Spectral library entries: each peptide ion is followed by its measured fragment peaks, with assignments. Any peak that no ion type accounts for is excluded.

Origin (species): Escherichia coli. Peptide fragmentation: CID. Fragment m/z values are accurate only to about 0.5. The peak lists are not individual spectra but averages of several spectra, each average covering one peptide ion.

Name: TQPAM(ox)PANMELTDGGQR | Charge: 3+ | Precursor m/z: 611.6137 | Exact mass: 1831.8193
# mass;rel_int [%];annotation
230.10;13;b2
417.40;29;y4
479.80;15;b9^2
532.20;55;y5
533.10;20;y5+i
544.40;56;b10^2
545.30;80;b5
546.40;24;b5+i
633.30;80;y6
642.50;12;b12-H2O^2 or b6
644.90;54;y12^2
651.40;34;b12^2
709.00;21;b13^2
713.40;11;b7
718.30;15;y13^2
746.30;43;y7
747.30;13;y7+i
802.50;100;y15^2
827.50;12;b8
875.40;20;y8
1087.30;30;b10
Confidence in the match: 85%
Alternative assignments: TQPAMPANM(ox)ELTDGGQR, probability 15%

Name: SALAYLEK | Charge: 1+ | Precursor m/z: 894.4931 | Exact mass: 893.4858
# mass;rel_int [%];annotation
276.20;9;y2
325.10;53;b4-H2O
343.10;14;b4
389.20;53;y3
390.20;16;y3+i
488.10;100;b5-H2O
489.10;13;b5-H2O+i
506.20;56;b5
507.10;10;b5+i
552.30;78;y4
553.30;18;y4+i
601.20;77;b6-H2O
602.20;15;b6-H2O+i
619.20;50;b6
623.30;51;y5
624.40;11;y5+i
730.30;55;b7-H2O
731.30;19;b7-H2O+i
736.40;47;y6
737.50;11;y6+i
748.30;44;b7
Confidence in the match: 99%

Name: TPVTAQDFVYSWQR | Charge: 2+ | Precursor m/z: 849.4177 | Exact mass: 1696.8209
# mass;rel_int [%];annotation
280.20;8;b3-H2O
298.30;9;b3
452.10;12;b5-H2O
489.40;28;y3
576.20;87;y4
577.30;24;y4+i
580.30;12;b6-H2O
598.10;11;b6
713.30;21;b7
714.30;7;b7+i
739.30;100;y5
740.30;28;y5+i
750.40;7;y12^2
838.40;39;y6
839.40;15;y6+i
941.40;10;b9-H2O
959.30;29;b9
960.30;7;b9+i
985.50;38;y7
986.50;26;y7+i
1100.30;39;y8
1101.40;30;y8+i
1104.40;13;b10-H2O
1105.30;8;b10-H2O+i
1122.40;13;b10
1191.40;8;b11-H2O
1210.40;7;y9-H2O
1211.50;11;y9-NH3
1228.40;53;y9
1229.50;30;y9+i
1299.60;33;y10
1300.50;23;y10+i
1383.60;7;y11-NH3
1400.50;38;y11
1401.60;27;y11+i
1499.70;13;y12
Confidence in the match: 99%